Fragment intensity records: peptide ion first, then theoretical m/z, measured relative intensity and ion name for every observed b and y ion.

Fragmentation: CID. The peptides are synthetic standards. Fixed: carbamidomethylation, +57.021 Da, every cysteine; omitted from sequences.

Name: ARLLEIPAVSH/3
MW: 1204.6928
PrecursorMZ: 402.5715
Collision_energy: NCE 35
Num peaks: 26
156.077 3 y1+
171.118 1 b3++
207.111 1 y4++
228.146 1 b2+
243.109 1 y2+
255.637 100 y5++
292.182 2 b5++
312.179 4 y6++
341.230 1 b3+
342.177 3 y3+
348.724 44 b6++
376.701 1 y7++
397.250 4 b7++
413.214 5 y4+
432.769 3 b8++
433.243 3 y8++
454.314 1 b4+
482.303 1 b9++
510.267 47 y5+
525.819 1 b10++
567.835 1 y10++
583.356 16 b5+
623.351 1 y6+
696.440 42 b6+
752.394 1 y7+
865.478 1 y8+

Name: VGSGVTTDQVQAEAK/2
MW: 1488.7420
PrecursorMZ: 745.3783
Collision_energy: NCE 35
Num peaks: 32
218.150 3 y2+
244.129 1 b3+
301.151 6 b4+
347.193 4 y3+
400.219 12 b5+
418.230 11 y4+
444.725 1 y8++
495.249 1 y9++
501.267 3 b6+
545.772 2 y10++
546.288 16 y5+
595.307 1 y11++
602.314 2 b7+
623.817 2 y12++
645.357 11 y6+
667.333 7 y13++
695.844 7 y14++
717.341 6 b8+
773.415 14 y7+
845.400 4 b9+
888.442 29 y8+
944.468 7 b10+
989.490 39 y9+
1072.527 8 b11+
1090.537 100 y10+
1143.564 4 b12+
1189.606 5 y11+
1246.627 3 y12+
1272.607 8 b13+
1333.659 1 y13+
1343.644 3 b14+
1390.681 1 y14+

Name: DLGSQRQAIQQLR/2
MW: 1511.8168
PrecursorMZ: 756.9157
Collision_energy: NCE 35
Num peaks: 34
229.118 1 b2+
286.140 1 b3+
288.203 1 y2+
329.169 1 b6++
373.172 1 b4+
393.199 1 b7++
416.262 1 y3+
428.717 1 b8++
428.754 1 y7++
485.259 1 b9++
501.230 1 b5+
506.804 1 y8++
544.320 4 y4+
549.289 1 b10++
570.833 1 y9++
613.318 1 b11++
614.349 1 y10++
642.860 2 y11++
657.331 4 b6+
657.404 4 y5+
669.860 1 b12++
699.402 100 y12++
728.441 4 y6+
785.390 1 b7+
856.427 8 b8+
856.500 8 y7+
969.511 4 b9+
1012.601 1 y8+
1097.570 2 b10+
1140.660 1 y9+
1225.628 2 b11+
1227.692 1 y10+
1284.713 1 y11+
1338.712 3 b12+

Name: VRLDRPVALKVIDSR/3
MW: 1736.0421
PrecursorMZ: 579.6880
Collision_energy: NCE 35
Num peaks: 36
175.119 3 y1+
185.134 1 b3++
256.177 2 b2+
262.151 100 y2+
295.169 1 y5++
320.698 4 b5++
359.216 1 y6++
369.224 1 b6++
369.261 1 b3+
377.178 1 y3+
415.758 1 y7++
451.277 1 y8++
454.277 2 b8++
484.288 16 b4+
490.262 3 y4+
510.819 3 b9++
549.338 5 y10++
574.867 1 b10++
589.330 4 y5+
624.401 3 b11++
627.388 8 y11++
640.389 5 b5+
680.943 9 b12++
717.425 3 y6+
741.444 6 y13++
781.972 6 b14++
819.494 2 y14++
830.509 1 y7+
836.510 3 b7+
901.547 1 y8+
907.547 1 b8+
1000.615 1 y9+
1020.631 1 b9+
1097.668 3 y10+
1148.726 1 b10+
1360.879 1 b12+

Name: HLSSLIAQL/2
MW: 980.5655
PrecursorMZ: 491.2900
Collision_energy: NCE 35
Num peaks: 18
213.111 1 b4++
251.150 1 b2+
260.160 12 y2+
326.195 7 b6++
331.198 23 y3+
338.182 1 b3+
361.713 100 b7++
425.214 3 b4+
425.743 53 b8++
444.282 5 y4+
538.298 12 b5+
557.366 1 y5+
644.398 1 y6+
651.382 90 b6+
722.420 31 b7+
731.430 1 y7+
844.514 1 y8+
850.478 19 b8+

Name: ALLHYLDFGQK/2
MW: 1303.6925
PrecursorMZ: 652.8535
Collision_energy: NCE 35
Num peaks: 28
185.128 1 b2+
275.171 1 y2+
298.213 2 b3+
299.671 1 b5++
332.193 5 y3+
354.190 1 y6++
356.213 1 b6++
413.727 1 b7++
435.271 18 b4+
435.721 18 y7++
479.261 100 y4+
487.261 1 b8++
504.251 95 y8++
515.771 1 b9++
560.793 57 y9++
579.801 1 b10++
594.288 14 y5+
598.335 21 b5+
707.372 37 y6+
711.419 12 b6+
826.446 72 b7+
870.436 81 y7+
973.514 7 b8+
1007.495 32 y8+
1030.536 6 b9+
1120.579 8 y9+
1158.594 8 b10+
1233.663 1 y10+